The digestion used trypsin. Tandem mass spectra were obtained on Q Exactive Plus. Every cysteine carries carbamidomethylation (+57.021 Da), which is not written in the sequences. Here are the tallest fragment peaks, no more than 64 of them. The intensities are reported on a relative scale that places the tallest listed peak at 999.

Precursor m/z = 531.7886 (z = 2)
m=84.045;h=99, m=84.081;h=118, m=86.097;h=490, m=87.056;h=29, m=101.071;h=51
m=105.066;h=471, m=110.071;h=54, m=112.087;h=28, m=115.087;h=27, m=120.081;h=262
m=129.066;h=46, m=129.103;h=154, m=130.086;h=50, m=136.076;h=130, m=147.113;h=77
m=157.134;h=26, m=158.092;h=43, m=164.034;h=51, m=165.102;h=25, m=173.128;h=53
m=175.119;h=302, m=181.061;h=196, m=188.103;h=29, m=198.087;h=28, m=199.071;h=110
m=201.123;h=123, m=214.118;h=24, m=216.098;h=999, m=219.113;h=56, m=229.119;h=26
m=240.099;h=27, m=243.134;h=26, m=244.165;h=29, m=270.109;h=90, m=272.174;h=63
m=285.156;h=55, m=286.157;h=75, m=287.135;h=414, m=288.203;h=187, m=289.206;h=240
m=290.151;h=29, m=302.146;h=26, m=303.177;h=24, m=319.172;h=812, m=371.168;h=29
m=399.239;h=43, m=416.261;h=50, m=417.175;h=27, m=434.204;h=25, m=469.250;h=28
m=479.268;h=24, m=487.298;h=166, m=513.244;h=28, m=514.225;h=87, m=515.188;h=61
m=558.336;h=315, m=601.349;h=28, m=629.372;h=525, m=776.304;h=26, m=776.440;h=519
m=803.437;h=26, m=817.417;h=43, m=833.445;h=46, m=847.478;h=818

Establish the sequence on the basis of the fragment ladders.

At charge 2+, a precursor m/z of 531.7886 gives a neutral mass of 1061.563 Da.

Series: y; read from: C-terminus; start: water plus a proton (19.018):
y1 175.119: +156.101 = R
y2 303.177: +128.058 = Q
y3 416.261: +113.084 = L/I
y4 487.298: +71.037 = A
y5 558.336: +71.038 = A
y6 629.372: +71.036 = A
y7 776.440: +147.068 = F
y8 847.478: +71.038 = A
From the last y ion up to MH+: 215.09 = maybe N + T, or Q + S; order not shown

b series from the N-terminal end, starting value H+ (1.007):
b2 216.098: +215.091 = maybe N + T, or Q + S; order not shown
b3 287.135: +71.037 = A
b4 434.204: +147.069 = F

Reading, N- to C-terminus: <215.091>AFAAALQR (unresolved stretches are given as masses). Mass does not tell L from I, so L stands for either.

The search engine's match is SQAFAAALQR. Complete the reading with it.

Gap 215.091 -> SQ (215.091)
Its calculated mass is 1061.562 Da, and the precursor gives 1061.563.

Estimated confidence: 99%
Peak assignments: y1 +R (175.119), y2 +Q (303.177), y3 +L (416.261), y4 +A (487.298), y5 +A (558.336), y6 +A (629.372), y7 +F (776.440), y8 +A (847.478), b2 +SQ (216.098), b3 +A (287.135), b4 +F (434.204), y1-NH3 (158.092), y3-NH3 (399.239), b2-H2O (198.087), b2-NH3 (199.071), b3-NH3 (270.109), b4-NH3 (417.175), a2 (188.103), int. AAA (214.118), int. AF (219.113), int. AFA (290.151), imm. Q-NH3 (84.045), imm. L/I (86.097), imm. Q (101.071), imm. R-NH3 (112.087), imm. F (120.081)